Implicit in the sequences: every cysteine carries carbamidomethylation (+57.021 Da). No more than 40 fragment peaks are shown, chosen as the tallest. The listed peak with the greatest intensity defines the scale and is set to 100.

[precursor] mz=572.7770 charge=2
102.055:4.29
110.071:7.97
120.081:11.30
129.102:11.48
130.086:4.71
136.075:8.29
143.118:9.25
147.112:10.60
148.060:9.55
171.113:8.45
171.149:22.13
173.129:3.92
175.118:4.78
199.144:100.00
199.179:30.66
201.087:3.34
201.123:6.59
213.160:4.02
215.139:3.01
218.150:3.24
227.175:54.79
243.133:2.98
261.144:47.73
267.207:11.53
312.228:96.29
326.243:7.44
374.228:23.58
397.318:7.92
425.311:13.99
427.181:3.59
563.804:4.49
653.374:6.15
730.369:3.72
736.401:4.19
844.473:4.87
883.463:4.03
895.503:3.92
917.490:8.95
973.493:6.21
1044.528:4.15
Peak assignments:
* 120.081 = Imm-F
* 129.102 = y1-18
* 130.086 = y1-17
* 147.112 = y1
* 736.401 = y6
* 883.463 = y7
Candidates:
  M(+15.99)NFNNFTIK - very likely
Chemical formula: C51H77N13O15S | Calculated monoisotopic mass: 1143.5383 Da | Error: +1.0 ppm | Backbone bonds with an ion: 3 of 8 | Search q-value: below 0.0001

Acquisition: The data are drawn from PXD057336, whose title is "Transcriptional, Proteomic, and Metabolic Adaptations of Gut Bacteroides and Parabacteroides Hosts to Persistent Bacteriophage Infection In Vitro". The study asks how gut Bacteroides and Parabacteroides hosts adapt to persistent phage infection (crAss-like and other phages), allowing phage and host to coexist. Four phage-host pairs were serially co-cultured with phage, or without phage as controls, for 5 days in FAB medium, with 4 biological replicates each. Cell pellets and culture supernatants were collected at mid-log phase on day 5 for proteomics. Enzyme: trypsin. Fragmentation by HCD; spectra measured on Orbitrap Exploris 480.